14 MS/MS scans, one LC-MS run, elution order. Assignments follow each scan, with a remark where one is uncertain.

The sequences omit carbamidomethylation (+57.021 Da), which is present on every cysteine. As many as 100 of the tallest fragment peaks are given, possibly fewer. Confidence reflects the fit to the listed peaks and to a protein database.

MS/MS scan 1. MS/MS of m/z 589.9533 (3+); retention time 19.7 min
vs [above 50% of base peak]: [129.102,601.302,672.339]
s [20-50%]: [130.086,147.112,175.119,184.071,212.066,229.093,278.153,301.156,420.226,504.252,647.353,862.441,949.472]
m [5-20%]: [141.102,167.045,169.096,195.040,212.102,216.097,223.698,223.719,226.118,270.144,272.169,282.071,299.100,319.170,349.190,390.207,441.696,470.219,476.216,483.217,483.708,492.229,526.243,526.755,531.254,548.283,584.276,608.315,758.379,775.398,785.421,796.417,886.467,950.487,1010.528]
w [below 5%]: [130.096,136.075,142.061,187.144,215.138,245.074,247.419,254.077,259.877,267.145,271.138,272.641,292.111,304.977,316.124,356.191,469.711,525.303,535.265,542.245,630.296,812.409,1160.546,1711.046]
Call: KNN[+0.9840]IHCNTIAPNAGSR (confidence 70%); or KN[+0.9840]NIHCNTIAPNAGSR (confidence 25%)
Annotation under the best match: {"175.119": "y1", "319.170": "y3", "390.207": "y4", "504.252": "y5", "601.302": "y6", "301.156": "y6^2", "672.339": "y7", "785.421": "y8", "886.467": "y9", "1160.546": "y11", "608.315": "b5", "441.696": "b7^2", "492.229": "b8^2", "584.276": "b10^2", "226.118": "b2-NH3", "483.217": "b8-H2O^2", "483.708": "b8-NH3^2", "216.097": "int(AGS)"}

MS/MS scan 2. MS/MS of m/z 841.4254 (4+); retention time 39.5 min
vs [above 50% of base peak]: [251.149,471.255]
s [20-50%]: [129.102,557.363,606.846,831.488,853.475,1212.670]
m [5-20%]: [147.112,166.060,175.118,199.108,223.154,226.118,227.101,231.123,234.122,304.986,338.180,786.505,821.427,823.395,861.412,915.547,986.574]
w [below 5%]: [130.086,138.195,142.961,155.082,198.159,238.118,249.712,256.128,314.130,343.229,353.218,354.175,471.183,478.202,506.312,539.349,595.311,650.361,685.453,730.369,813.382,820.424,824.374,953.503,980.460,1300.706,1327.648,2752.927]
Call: LHSEKPQPSSWKEDAPGTSSPEAETKPSLLK at M+1 (confidence 90%)
Annotation: {"147.112": "y1", "557.363": "y5", "685.453": "y6", "343.229": "y6^2", "786.505": "y7", "915.547": "y8", "986.574": "y9", "1212.670": "y11", "606.846": "y11^2", "650.361": "y12^2", "821.427": "y16^2", "251.149": "b2", "338.180": "b3", "595.311": "b5", "199.108": "b5^3", "820.424": "b7", "129.102": "y1-H2O", "130.086": "y1-NH3", "539.349": "y5-H2O", "223.154": "a2", "226.118": "int(APG)", "238.118": "int(PGT-H2O)", "256.128": "int(PGT)", "314.130": "int(SPE)"}

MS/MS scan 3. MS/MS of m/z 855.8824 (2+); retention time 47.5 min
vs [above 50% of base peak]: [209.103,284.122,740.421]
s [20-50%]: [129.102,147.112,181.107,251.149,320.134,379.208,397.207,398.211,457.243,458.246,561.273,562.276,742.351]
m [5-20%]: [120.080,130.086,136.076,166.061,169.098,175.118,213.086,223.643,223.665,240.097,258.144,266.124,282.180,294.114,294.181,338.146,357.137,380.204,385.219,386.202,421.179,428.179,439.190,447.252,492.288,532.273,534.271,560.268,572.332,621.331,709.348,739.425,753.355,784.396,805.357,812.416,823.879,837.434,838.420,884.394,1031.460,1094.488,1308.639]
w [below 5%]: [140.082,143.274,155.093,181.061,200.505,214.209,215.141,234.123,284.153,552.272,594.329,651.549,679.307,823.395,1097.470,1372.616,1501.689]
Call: HAETLSNMFM[+15.9949]EQQK at M+1 (confidence 99%)
Annotation: {"147.112": "y1", "532.273": "y4", "679.307": "y5", "1372.616": "y11", "1501.689": "y12", "209.103": "b2", "338.146": "b3", "439.190": "b4", "552.272": "b5", "753.355": "b7", "884.394": "b8", "1031.460": "b9", "129.102": "y1-H2O", "130.086": "y1-NH3", "258.144": "y2-NH3", "385.219": "y3-H2O", "386.202": "y3-NH3", "1094.488": "y9-CH4SO", "320.134": "b3-H2O", "421.179": "b4-H2O", "534.271": "b5-H2O", "181.107": "a2", "120.080": "imm(F)"}

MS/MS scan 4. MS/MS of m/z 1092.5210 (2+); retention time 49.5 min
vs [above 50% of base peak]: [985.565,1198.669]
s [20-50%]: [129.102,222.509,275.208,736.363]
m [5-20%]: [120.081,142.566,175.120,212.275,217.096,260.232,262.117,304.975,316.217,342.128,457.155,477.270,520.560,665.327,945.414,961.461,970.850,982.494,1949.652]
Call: FNPDEDKQNLFVAGMSDKK at M+1 (confidence 90%)
Annotation: {"275.208": "y2", "477.270": "y4", "665.327": "y6", "736.363": "y7", "982.494": "y9", "961.461": "y17^2", "262.117": "b2", "129.102": "y1-H2O", "342.128": "int(PDE)", "457.155": "int(PDED)", "120.081": "imm(F)"}

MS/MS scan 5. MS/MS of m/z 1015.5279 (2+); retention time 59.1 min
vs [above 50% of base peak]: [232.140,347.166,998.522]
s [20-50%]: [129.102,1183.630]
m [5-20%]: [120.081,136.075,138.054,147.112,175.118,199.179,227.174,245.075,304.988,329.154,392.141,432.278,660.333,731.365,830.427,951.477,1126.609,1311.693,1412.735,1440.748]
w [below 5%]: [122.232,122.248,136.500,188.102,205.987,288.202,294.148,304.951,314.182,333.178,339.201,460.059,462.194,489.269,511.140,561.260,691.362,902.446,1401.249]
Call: LLFDETQGKPAVAVVDN[+0.9840]GR (confidence 99%)
Annotation: {"175.118": "y1", "232.140": "y2", "347.166": "y3", "462.194": "y4", "561.260": "y5", "660.333": "y6", "731.365": "y7", "830.427": "y8", "998.522": "y10", "1126.609": "y11", "1183.630": "y12", "1311.693": "y13", "1412.735": "y14", "902.446": "y17^2", "227.174": "b2", "489.269": "b4", "329.154": "y3-H2O", "199.179": "a2", "245.075": "int(DE)", "314.182": "int(QGK)", "339.201": "int(PAVA)", "392.141": "int(FDE)", "120.081": "imm(F)"}

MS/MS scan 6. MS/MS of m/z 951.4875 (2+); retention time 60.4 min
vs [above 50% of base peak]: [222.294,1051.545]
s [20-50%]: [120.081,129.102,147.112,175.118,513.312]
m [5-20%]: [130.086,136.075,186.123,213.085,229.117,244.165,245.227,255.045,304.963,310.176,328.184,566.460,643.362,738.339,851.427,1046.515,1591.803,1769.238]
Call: N[+0.9840]LVTGDHIPTPQDLPQR (confidence 90%)
Annotation: {"175.118": "y1", "513.312": "y4", "1051.545": "y9", "229.117": "b2", "328.184": "b3", "738.339": "b7", "851.427": "b8", "310.176": "b3-H2O"}

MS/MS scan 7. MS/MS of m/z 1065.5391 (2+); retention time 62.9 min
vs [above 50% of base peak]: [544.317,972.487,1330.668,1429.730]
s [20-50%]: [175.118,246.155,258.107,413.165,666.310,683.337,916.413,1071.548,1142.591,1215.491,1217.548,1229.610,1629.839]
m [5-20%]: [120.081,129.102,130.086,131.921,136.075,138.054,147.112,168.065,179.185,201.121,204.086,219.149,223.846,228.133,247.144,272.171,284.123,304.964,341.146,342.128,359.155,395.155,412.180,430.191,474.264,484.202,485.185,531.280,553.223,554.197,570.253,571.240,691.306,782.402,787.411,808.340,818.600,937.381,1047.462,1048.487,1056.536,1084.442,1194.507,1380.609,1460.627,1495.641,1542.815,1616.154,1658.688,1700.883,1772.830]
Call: QETAASLVTSAVGQQN[+0.9840]GNVVR (confidence 99%)
Annotation: {"175.118": "y1", "544.317": "y5", "972.487": "y9", "1071.548": "y10", "1142.591": "y11", "1229.610": "y12", "1330.668": "y13", "1429.730": "y14", "1542.815": "y15", "1629.839": "y16", "1700.883": "y17", "258.107": "b2", "359.155": "b3", "430.191": "b4", "341.146": "b3-H2O", "342.128": "b3-NH3", "412.180": "b4-H2O", "413.165": "b4-NH3", "484.202": "b5-NH3", "570.253": "b6-H2O", "683.337": "b7-H2O", "782.402": "b8-H2O", "1056.536": "precursor-H2O^2", "201.121": "int(SL)", "228.133": "int(AVG)"}

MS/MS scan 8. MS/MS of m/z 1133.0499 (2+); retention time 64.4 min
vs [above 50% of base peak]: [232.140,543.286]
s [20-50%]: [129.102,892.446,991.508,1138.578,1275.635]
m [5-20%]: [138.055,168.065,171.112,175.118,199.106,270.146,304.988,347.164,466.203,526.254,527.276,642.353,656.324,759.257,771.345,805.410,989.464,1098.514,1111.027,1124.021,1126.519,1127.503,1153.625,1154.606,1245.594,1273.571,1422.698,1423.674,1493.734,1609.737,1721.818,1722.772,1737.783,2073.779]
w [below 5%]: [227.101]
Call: TPAKEEDAFHFVSYVPVN[+0.9840]GR at M+1 (confidence 90%)
Annotation: {"175.118": "y1", "232.140": "y2", "347.164": "y3", "543.286": "y5", "642.353": "y6", "805.410": "y7", "892.446": "y8", "991.508": "y9", "1138.578": "y10", "1275.635": "y11", "1422.698": "y12", "1493.734": "y13", "1737.783": "y15", "199.106": "b2", "270.146": "b3", "527.276": "b5", "656.324": "b6", "771.345": "b7", "989.464": "b9", "1126.519": "b10", "1273.571": "b11", "1721.818": "b15", "526.254": "y5-NH3", "171.112": "a2", "1098.514": "a10", "1124.021": "precursor-NH3^2"}

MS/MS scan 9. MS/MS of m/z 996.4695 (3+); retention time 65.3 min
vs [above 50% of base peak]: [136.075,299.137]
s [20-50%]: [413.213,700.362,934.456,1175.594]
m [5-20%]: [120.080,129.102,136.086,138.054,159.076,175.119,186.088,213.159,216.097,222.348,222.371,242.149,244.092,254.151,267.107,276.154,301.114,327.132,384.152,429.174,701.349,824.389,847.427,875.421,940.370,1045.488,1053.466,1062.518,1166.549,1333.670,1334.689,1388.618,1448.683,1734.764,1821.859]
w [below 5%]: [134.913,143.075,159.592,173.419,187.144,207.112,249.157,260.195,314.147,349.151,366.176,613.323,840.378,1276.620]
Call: YYGQN[+0.9840]GQQILSASQDGTLQSFSTVHEK (confidence 95%)
Annotation: {"276.154": "y2", "413.213": "y3", "207.112": "y3^2", "613.323": "y5", "700.362": "y6", "847.427": "y7", "934.456": "y8", "1062.518": "y9", "1175.594": "y10", "1333.670": "y12", "1448.683": "y13", "1821.859": "y17", "327.132": "b2", "384.152": "b3", "940.370": "b8", "1053.466": "b9", "1166.549": "b10", "129.102": "y1-H2O", "1045.488": "y9-NH3", "299.137": "a2", "159.076": "int(SA)", "186.088": "int(GQ)", "216.097": "int(SQ)", "242.149": "int(QI)", "244.092": "int(QN[+0.9840])", "267.107": "int(HE)", "301.114": "int(GQN[+0.9840])", "314.147": "int(GQQ)", "349.151": "int(YGQ)", "366.176": "int(VHE)", "429.174": "int(QN[+0.9840]GQ)", "120.080": "imm(F)", "136.075": "imm(Y)"}

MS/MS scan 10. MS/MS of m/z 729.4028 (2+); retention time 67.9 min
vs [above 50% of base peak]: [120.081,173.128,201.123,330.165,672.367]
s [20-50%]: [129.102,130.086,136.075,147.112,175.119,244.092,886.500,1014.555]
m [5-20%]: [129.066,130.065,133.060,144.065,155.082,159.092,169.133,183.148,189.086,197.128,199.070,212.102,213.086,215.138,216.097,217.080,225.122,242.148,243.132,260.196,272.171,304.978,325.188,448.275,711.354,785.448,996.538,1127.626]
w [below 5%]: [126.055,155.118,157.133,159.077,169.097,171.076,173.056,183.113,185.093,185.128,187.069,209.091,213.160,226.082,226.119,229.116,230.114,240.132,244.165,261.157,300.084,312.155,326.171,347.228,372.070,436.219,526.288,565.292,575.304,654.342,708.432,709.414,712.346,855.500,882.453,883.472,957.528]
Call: SLEIQTLPTALDR at M+1 (confidence 99%)
Annotation: {"175.119": "y1", "575.304": "y5", "886.500": "y8", "1014.555": "y9", "1127.626": "y10", "201.123": "b2", "330.165": "b3", "672.367": "b6", "785.448": "b7", "996.538": "y9-H2O", "183.113": "b2-H2O", "312.155": "b3-H2O", "654.342": "b6-H2O", "173.128": "a2", "157.133": "int(AL-CO)", "185.128": "int(AL)", "197.128": "int(TL-H2O)", "212.102": "int(QT-H2O)", "215.138": "int(TL)", "225.122": "int(LE-H2O)", "229.116": "int(LD)", "230.114": "int(QT)", "242.148": "int(IQ)", "243.132": "int(LE)"}

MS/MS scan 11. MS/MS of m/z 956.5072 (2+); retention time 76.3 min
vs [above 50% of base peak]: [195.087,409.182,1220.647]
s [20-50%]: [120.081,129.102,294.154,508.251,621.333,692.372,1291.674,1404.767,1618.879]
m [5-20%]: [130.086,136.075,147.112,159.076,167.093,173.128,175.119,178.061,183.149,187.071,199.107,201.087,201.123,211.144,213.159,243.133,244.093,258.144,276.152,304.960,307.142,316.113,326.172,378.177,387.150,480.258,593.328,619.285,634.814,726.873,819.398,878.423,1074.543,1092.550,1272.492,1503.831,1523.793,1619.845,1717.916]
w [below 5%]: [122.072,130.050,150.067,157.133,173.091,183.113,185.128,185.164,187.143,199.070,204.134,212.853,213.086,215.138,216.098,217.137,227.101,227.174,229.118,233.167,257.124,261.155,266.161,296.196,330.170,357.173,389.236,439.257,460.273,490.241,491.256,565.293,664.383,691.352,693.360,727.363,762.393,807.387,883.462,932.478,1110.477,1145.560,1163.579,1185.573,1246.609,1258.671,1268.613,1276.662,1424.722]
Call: GHVDVLAPTVQELAALEK, carrying a sodium ion in place of a proton (+21.982 Da) at an undetermined site (confidence 90%)
Annotation: {"147.112": "y1", "276.152": "y2", "389.236": "y3", "460.273": "y4", "1220.647": "y11", "1291.674": "y12", "1404.767": "y13", "1503.831": "y14", "1618.879": "y15", "1717.916": "y16", "195.087": "b2", "294.154": "b3", "409.182": "b4", "508.251": "b5", "621.333": "b6", "692.372": "b7", "1268.613": "b12", "634.814": "b12^2", "691.352": "b13^2", "726.873": "b14^2", "1523.793": "b15", "762.393": "b15^2", "883.462": "b17^2", "129.102": "y1-H2O", "130.086": "y1-NH3", "258.144": "y2-H2O", "490.241": "b5-H2O", "1619.845": "b16-NH3", "167.093": "a2", "266.161": "a3", "480.258": "a5", "157.133": "int(LA-CO)", "173.128": "int(TV-CO)", "183.113": "int(TV-H2O)", "185.128": "int(LA)", "185.164": "int(VL-CO)", "199.107": "int(PT)", "201.123": "int(TV)", "213.159": "int(VL)", "215.138": "int(LE-CO)", "243.133": "int(LE)"}

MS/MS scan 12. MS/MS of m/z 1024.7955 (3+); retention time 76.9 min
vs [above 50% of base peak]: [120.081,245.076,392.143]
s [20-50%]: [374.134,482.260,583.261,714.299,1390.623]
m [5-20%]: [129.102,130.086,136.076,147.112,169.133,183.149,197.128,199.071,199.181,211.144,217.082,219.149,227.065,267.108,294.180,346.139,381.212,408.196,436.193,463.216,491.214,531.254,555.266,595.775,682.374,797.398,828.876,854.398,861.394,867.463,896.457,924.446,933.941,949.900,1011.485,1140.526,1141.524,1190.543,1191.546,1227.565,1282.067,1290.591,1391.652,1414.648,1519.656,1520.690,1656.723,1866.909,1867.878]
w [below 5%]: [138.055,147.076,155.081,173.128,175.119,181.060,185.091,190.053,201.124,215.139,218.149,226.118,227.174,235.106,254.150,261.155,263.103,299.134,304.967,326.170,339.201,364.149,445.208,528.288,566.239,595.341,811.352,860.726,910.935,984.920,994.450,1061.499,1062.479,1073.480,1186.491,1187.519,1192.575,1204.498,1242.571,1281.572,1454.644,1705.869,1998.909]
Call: EDFVPSNHFMPIHEYSEDVDSLTSFK at M+2 (confidence 99%)
Annotation: {"147.112": "y1", "294.180": "y2", "381.212": "y3", "482.260": "y4", "595.341": "y5", "682.374": "y6", "797.398": "y7", "896.457": "y8", "1011.485": "y9", "1140.526": "y10", "1227.565": "y11", "1390.623": "y12", "1519.656": "y13", "1656.723": "y14", "828.876": "y14^2", "1866.909": "y16", "933.941": "y16^2", "1141.524": "y19^2", "1290.591": "y22^2", "245.076": "b2", "392.143": "b3", "491.214": "b4", "1073.480": "b9", "1204.498": "b10", "1414.648": "b12", "129.102": "y1-H2O", "130.086": "y1-NH3", "1281.572": "y22-H2O^2", "1282.067": "y22-NH3^2", "227.065": "b2-H2O", "374.134": "b3-H2O", "1186.491": "b10-H2O", "217.082": "a2", "364.149": "a3", "463.216": "a4", "169.133": "int(VP-CO)", "173.128": "int(SL-CO)", "183.149": "int(PI-CO)", "185.091": "int(PS)", "197.128": "int(VP)", "201.124": "int(SL)", "211.144": "int(PI)", "215.139": "int(LT)", "235.106": "int(SF)", "263.103": "int(DF)", "267.108": "int(HE)", "299.134": "int(PSN)", "436.193": "int(PSNH)", "583.261": "int(PSNHF)", "714.299": "int(PSNHFM)", "120.081": "imm(F)", "136.076": "imm(Y)"}

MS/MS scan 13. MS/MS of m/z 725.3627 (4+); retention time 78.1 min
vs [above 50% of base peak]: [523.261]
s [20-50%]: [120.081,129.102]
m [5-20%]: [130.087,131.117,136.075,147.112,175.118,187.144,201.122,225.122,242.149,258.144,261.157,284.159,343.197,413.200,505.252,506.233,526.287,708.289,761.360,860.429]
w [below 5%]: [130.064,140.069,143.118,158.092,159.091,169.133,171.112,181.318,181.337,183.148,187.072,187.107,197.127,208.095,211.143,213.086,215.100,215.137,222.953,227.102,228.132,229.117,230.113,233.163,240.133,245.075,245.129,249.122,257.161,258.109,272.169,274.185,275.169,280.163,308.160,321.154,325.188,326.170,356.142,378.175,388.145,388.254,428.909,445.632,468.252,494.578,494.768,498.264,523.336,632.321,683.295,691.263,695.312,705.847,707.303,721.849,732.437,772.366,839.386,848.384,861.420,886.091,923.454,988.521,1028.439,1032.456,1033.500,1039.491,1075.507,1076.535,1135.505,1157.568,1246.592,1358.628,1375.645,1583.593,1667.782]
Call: LQTLQSVRPAFMDEYEKVEEDLQK at M+2 (confidence 90%)
Annotation: {"147.112": "y1", "275.169": "y2", "388.254": "y3", "632.321": "y5", "761.360": "y6", "860.429": "y7", "988.521": "y8", "494.768": "y8^2", "242.149": "b2", "343.197": "b3", "1375.645": "b23^2", "129.102": "y1-H2O", "130.087": "y1-NH3", "257.161": "y2-H2O", "258.144": "y2-NH3", "225.122": "b2-NH3", "325.188": "b3-H2O", "326.170": "b3-NH3", "1246.592": "b21-NH3^2", "120.081": "imm(F)", "136.075": "imm(Y)"}

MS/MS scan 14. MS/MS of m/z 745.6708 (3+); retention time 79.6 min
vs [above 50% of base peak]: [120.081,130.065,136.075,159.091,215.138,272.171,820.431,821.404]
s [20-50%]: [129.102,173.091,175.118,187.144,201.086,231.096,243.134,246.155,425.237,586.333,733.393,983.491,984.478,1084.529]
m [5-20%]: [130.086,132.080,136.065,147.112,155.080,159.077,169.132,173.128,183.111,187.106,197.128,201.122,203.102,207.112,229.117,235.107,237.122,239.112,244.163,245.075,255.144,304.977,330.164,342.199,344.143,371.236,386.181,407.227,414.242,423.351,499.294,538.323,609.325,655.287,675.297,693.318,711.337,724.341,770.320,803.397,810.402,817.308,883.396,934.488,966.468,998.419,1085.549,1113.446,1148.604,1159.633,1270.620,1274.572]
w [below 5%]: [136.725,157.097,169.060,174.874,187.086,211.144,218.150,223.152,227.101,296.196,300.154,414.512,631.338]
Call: AEVDEGDTFWTYSFSQVPR at M+1 (confidence 99%)
Annotation: {"175.118": "y1", "272.171": "y2", "371.236": "y3", "499.294": "y4", "586.333": "y5", "733.393": "y6", "820.431": "y7", "983.491": "y8", "1084.529": "y9", "1270.620": "y10", "201.086": "b2", "300.154": "b3", "817.308": "b8", "255.144": "y2-NH3", "803.397": "y7-NH3", "966.468": "y8-NH3", "173.091": "a2", "169.132": "int(VP-CO)", "197.128": "int(VP)", "201.122": "int(EV-CO)", "207.112": "int(SF-CO)", "229.117": "int(EV)", "235.107": "int(SF)", "245.075": "int(DE)", "344.143": "int(EVD)", "120.081": "imm(F)", "136.075": "imm(Y)", "159.091": "imm(W)"}

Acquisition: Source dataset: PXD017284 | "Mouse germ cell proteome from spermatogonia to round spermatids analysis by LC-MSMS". The specimen is from Mus musculus. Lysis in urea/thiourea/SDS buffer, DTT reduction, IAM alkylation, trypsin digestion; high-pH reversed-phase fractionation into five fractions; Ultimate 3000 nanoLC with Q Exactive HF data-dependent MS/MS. Sample details: material: male germ cells; fraction: fraction 2. Protein cleavage by trypsin. Recorded with HCD fragmentation (instrument: Q Exactive HF).